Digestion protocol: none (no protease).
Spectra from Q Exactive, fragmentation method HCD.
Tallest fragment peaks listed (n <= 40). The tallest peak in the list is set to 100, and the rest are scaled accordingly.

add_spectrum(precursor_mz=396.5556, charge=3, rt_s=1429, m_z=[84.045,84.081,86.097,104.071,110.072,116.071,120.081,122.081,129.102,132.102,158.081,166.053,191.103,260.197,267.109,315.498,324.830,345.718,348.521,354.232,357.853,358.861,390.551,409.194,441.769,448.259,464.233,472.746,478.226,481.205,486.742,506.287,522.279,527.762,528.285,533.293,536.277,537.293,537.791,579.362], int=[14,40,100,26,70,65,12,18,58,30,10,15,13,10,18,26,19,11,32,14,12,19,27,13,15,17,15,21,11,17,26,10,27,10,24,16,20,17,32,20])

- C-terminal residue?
  L/I (leucine or isoleucine).

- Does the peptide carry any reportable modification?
  No modifications to list.

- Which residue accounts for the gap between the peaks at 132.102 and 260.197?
  The spacing of 128.095 matches lysine (K), whose residue mass is 128.095.

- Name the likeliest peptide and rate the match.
  HEVDKYRKL
Estimated confidence: 0.99
Alternatives: none

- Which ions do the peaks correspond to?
  84.045 -> immonium E-H2O; 84.081 -> immonium K-NH3; 86.097 -> immonium L/I; 110.072 -> immonium H; 132.102 -> y(1); 260.197 -> y(2); 267.109 -> b(2); 345.718 -> y(5)-NH3++; 354.232 -> y(5)++; 390.551 -> precursor-H2O+++; 481.205 -> b(4); 579.362 -> y(4)